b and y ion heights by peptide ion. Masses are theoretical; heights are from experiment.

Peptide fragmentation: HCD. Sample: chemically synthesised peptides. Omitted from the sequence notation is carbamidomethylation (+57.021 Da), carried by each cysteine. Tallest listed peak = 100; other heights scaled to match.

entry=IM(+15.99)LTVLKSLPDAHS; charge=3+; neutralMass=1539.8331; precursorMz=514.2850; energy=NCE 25
        mz  abundance        Ion
    106.05        1.0        y_1
    243.11        7.0        y_2
    261.13       32.0        b_2
    263.62       12.0      y_5++
    314.15       21.0        y_3
    374.21        8.0        b_3
    408.26        3.0      b_7++
    427.72        8.0      y_8++
    429.17        2.0        y_4
    451.77       12.0      b_8++
    475.26        4.0        b_4
    484.26        6.0      y_9++
    526.23       70.0        y_5
    533.80        7.0     y_10++
    574.33       11.0        b_5
    584.32       25.0     y_11++
    614.35        6.0     b_11++
    639.31        6.0        y_6
    640.86      100.0     y_12++
    649.87        2.0     b_12++
    687.41        7.0        b_6
    714.38       57.0     y_13++
    726.34       22.0        y_7
    854.44        5.0        y_8
    902.54        5.0        b_8
   1015.62        2.0        b_9

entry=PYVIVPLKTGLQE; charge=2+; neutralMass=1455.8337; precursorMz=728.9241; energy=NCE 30
        mz  abundance        Ion
    148.06        8.0        y_1
    261.12       79.0        b_2
    276.12        4.0        y_2
    360.19      100.0        b_3
    443.26        3.0      y_8++
    473.28       53.0        b_4
    547.27        5.0        y_5
    572.34       19.0        b_5
    675.37        9.0        y_6
    788.45        2.0        y_7
    885.50       87.0        y_8
    984.57       23.0        y_9
   1097.66       13.0       y_10
   1181.73        2.0       b_11
   1196.72       10.0       y_11
   1359.79        2.0       y_12

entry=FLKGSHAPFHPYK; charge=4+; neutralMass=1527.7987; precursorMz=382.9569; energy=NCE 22
        mz  abundance        Ion
    147.11       17.0        y_1
    204.12       75.0      y_3++
    261.16       18.0        b_2
    263.47        3.0     y_6+++
    272.65        2.0      y_4++
    310.18       17.0        y_2
    332.84        9.0     y_8+++
    335.69       45.0      b_6++
    346.18        5.0      y_5++
    371.21       27.0      b_7++
    374.87       42.0    b_10+++
    380.86       18.0    y_10+++
    394.71      100.0      y_6++
    407.23       80.0        y_3
    419.73        6.0      b_8++
    423.56       89.0    y_11+++
    430.23       42.0      y_7++
    461.25       62.0    y_12+++
    493.27       43.0      b_9++
    498.76        4.0      y_8++
    533.31        3.0        b_5
    542.27        3.0      y_9++
    544.29       13.0        y_4
    561.80       32.0     b_10++
    570.78       34.0     y_10++
    634.83        9.0     y_11++
    670.37        8.0        b_6
    691.36        8.0        y_5
    741.40        5.0        b_7
    788.41       18.0        y_6
    985.53        3.0        b_9

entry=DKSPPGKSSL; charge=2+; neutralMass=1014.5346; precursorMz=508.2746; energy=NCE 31
        mz  abundance        Ion
    132.10        2.0        y_1
    219.13        4.0        y_2
    244.13       37.0        b_2
    294.67        1.0      y_6++
    331.16       27.0        b_3
    343.20       14.0      y_7++
    428.21        2.0        b_4
    434.26        2.0        y_4
    442.73        1.0      b_9++
    450.76        2.0      y_9++
    491.28        3.0        y_5
    588.34       29.0        y_6
    685.39      100.0        y_7
    710.38        2.0        b_7
    772.42       34.0        y_8

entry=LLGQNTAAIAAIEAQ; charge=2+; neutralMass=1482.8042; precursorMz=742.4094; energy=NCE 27
        mz  abundance        Ion
    147.08      100.0        y_1
    218.11       73.0        y_2
    227.18        3.0        b_2
    347.16       20.0        y_3
    412.26        2.0        b_4
    460.24       12.0        y_4
    526.30        2.0        b_5
    531.28        7.0        y_5
    602.31       11.0        y_6
    627.35        3.0        b_6
    698.38        7.0        b_7
    715.40        4.0        y_7
    769.42       14.0        b_8
    786.44        2.0        y_8
    882.50       17.0        b_9
    953.54       22.0       b_10
   1024.58       49.0       b_11
   1137.66       14.0       b_12
   1266.71       10.0       b_13
   1337.74        8.0       b_14

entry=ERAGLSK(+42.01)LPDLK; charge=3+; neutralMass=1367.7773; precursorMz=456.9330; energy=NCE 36
        mz  abundance        Ion
    147.11       29.0        y_1
    236.64       10.0      y_4++
    260.20       94.0        y_2
    286.15        7.0        b_2
    293.18        1.0      y_5++
    357.19        2.0        b_3
    375.22       19.0        y_3
    392.72        1.0      b_7++
    414.21       26.0        b_4
    472.28      100.0        y_4
    527.29       30.0        b_5
    585.36       27.0        y_5
    755.47        4.0        y_6
    784.43       33.0        b_7
    842.50        2.0        y_7
    897.52        2.0        b_8

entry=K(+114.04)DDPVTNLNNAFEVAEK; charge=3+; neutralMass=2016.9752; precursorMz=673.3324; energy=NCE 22
        mz  abundance        Ion
    147.11        8.0        y_1
    276.16        9.0        y_2
    285.63        2.0      b_4++
    335.16        5.0      b_5++
    347.19       28.0        y_3
    358.17        7.0        b_2
    361.69        2.0      y_6++
    385.69       12.0      b_6++
    442.71       15.0      b_7++
    446.26       17.0        y_4
    454.23        5.0      y_8++
    473.20       17.0        b_3
    499.25       27.0      b_8++
    511.25       12.0      y_9++
    556.27       13.0      b_9++
    567.79       13.0     y_10++
    570.25       13.0        b_4
    575.30       28.0        y_5
    613.29       26.0     b_10++
    624.81        9.0     y_11++
    648.81       53.0     b_11++
    669.32       72.0        b_5
    675.34       15.0     y_12++
    722.37      100.0        y_6
    770.37       31.0        b_6
    773.40        6.0     y_14++
    786.87        8.0     b_13++
    793.41       56.0        y_7
    836.40        4.0     b_14++
    871.92        3.0     b_15++
    884.41       74.0        b_7
    907.45       61.0        y_8
    936.44        3.0     b_16++
    997.49       21.0        b_8
   1021.49       89.0        y_9
   1111.54        7.0        b_9
   1134.58       13.0       y_10
   1248.62        6.0       y_11
   1349.67        3.0       y_12

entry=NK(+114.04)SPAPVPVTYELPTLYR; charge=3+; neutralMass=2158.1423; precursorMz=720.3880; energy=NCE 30
        mz  abundance        Ion
    175.12       11.0        y_1
    271.14        6.0      b_4++
    325.19       11.0      y_5++
    338.18        5.0        y_2
    355.19       16.0      b_6++
    357.19       10.0        b_2
    404.72        3.0      b_7++
    444.22       13.0        b_3
    453.25       10.0      b_8++
    541.27        3.0        b_4
    552.31        5.0        y_4
    553.30        8.0     b_10++
    612.31       25.0        b_5
    649.37      100.0        y_5
    676.37       19.0     y_11++
    699.36        7.0     b_12++
    709.36        4.0        b_6
    762.45       34.0        y_6
    808.43       69.0        b_7
    891.49       37.0        y_7
   1004.55        5.0        b_9
   1054.56       31.0        y_8
   1155.60       47.0        y_9
   1254.67        8.0       y_10
   1351.73       18.0       y_11

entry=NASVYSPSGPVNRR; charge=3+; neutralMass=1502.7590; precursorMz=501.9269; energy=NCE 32
        mz  abundance        Ion
    175.12        4.0        y_1
    186.09       22.0        b_2
    273.12        3.0        b_3
    349.71        1.0      y_6++
    441.75       26.0      y_8++
    485.26       31.0      y_9++
    566.80       78.0     y_10++
    616.33       35.0     y_11++
    659.85      100.0     y_12++
    665.33        1.0     b_13++
    695.37        8.0     y_13++
    882.49        2.0        y_8

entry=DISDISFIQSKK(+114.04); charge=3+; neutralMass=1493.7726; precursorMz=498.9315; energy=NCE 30
        mz  abundance        Ion
    229.12       82.0        b_2
    261.16       41.0        y_1
    302.67        5.0      y_4++
    316.15       51.0        b_3
    359.22        9.0      y_5++
    389.25       30.0        y_2
    431.18       21.0        b_4
    432.75        5.0      y_6++
    476.28      100.0        y_3
    532.81        6.0      y_8++
    544.26        5.0        b_5
    590.32        4.0      y_9++
    604.34       96.0        y_4
    633.84        9.0     y_10++
    717.43       98.0        y_5
    864.49       54.0        y_6
    951.53       88.0        y_7
   1064.61        5.0        y_8

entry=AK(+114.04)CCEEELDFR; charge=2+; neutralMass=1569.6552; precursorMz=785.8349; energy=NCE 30
        mz  abundance        Ion
    175.12       14.0        y_1
    314.18       21.0        b_2
    322.19       64.0        y_2
    437.21       24.0        y_3
    474.21       13.0        b_3
    550.30       11.0        y_4
    629.25        3.0      y_9++
    634.24        2.0        b_4
    679.34       15.0        y_5
    750.32       16.0     y_10++
    763.29        3.0        b_5
    808.38       17.0        y_6
    892.33        3.0        b_6
    937.43       16.0        y_7
   1021.37        2.0        b_7
   1097.46       39.0        y_8
   1134.46        3.0        b_8
   1249.48        5.0        b_9
   1257.49      100.0        y_9

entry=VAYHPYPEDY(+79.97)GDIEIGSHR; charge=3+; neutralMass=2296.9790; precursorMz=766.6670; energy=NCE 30
        mz  abundance        Ion
    175.12       13.0        y_1
    285.16        8.0      y_5++
    399.21       11.0        y_3
    406.22        9.0      y_7++
    456.23       92.0        y_4
    471.24       12.0        b_4
    569.32       69.0        y_5
    658.26       10.0     b_10++
    686.77        9.0     b_11++
    698.36      100.0        y_6
    731.35       55.0        b_6
    744.28       31.0     b_12++
    784.32       43.0     y_13++
    811.44       24.0        y_7
    865.86       12.0     y_14++
    914.38       30.0     y_15++
    957.45       11.0        b_8
    983.49       27.0        y_9
   1072.47       10.0        b_9
   1487.55       44.0       b_12

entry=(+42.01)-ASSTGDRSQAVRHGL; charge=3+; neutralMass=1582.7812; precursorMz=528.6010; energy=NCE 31
        mz  abundance        Ion
    189.12        2.0        y_2
    201.09       11.0        b_2
    288.12        2.0        b_3
    326.18        5.0        y_3
    482.28        3.0        y_4
    512.29       16.0      y_9++
    569.81        7.0     y_10++
    581.35        4.0        y_5
    598.32       86.0     y_11++
    629.81        1.0     b_12++
    648.84      100.0     y_12++
    652.39        6.0        y_6
    692.36       66.0     y_13++
    698.34        2.0     b_13++
    735.87       74.0     y_14++
    780.45        1.0        y_7
    867.48        2.0        y_8

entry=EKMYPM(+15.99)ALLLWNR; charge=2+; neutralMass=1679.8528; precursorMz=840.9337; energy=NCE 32
        mz  abundance        Ion
    175.12       42.2        y_1
    258.14       28.1        b_2
    389.19       54.7        b_3
    552.25       40.6        b_4
    565.31       39.1      y_9++
    588.33       21.9        y_4
    701.41       20.3        y_5
    885.53       26.6        y_7
   1129.62      100.0        y_9
   1292.68       15.6       y_10
   1423.72       15.6       y_11